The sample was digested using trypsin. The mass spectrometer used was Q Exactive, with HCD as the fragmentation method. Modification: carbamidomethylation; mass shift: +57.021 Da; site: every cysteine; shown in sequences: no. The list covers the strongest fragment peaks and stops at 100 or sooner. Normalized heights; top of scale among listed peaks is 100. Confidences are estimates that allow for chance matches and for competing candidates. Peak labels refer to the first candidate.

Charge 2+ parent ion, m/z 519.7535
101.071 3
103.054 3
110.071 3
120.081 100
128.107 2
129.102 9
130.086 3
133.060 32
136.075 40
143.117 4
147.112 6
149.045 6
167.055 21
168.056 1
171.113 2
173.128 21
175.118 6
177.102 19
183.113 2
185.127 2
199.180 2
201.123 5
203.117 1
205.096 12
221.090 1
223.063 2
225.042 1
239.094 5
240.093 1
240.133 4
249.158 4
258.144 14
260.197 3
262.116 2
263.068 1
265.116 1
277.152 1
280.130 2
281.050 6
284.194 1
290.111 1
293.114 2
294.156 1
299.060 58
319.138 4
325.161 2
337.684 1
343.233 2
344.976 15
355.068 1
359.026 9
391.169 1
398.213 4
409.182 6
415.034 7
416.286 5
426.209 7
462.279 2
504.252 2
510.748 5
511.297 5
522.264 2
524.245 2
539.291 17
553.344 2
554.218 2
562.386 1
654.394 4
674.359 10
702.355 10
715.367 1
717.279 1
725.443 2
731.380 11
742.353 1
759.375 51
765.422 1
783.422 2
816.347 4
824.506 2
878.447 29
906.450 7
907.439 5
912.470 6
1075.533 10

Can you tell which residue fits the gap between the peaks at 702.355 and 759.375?
The separation is 57.020, consistent with glycine (G) at residue mass 57.021.

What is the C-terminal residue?
That is glycine (G).

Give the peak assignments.
133.060 [y2], 280.130 [y3], 325.161 [b3], 426.209 [b4], 539.291 [b5], 702.355 [b6], 759.375 [b7], 906.450 [b8], 262.116 [y3-18], 319.138 [y4-18], 409.182 [b4-17], 522.264 [b5-17], 742.353 [b7-17], 398.213 [a4], 511.297 [a5], 674.359 [a6], 731.380 [a7], 878.447 [a8], 510.748 [p-18^2+], 177.102 [internal-GF-28], 205.096 [internal-GF], 221.090 [internal-YG], 249.158 [internal-LY-28], 277.152 [internal-LY], 101.071 [imm(Q)], 120.081 [imm(F)], 136.075 [imm(Y)]

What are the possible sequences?
1. [-17.0265]-QGRTLYGFGG | 99%

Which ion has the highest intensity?
The signal at m/z 120.081 is annotated imm(F): the immonium ion of phenylalanine.

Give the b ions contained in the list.
b3, b4, b5, b6, b7 and b8.

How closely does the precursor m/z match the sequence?
Calculation gives m/z 519.7538, hence an error of -0.6 ppm.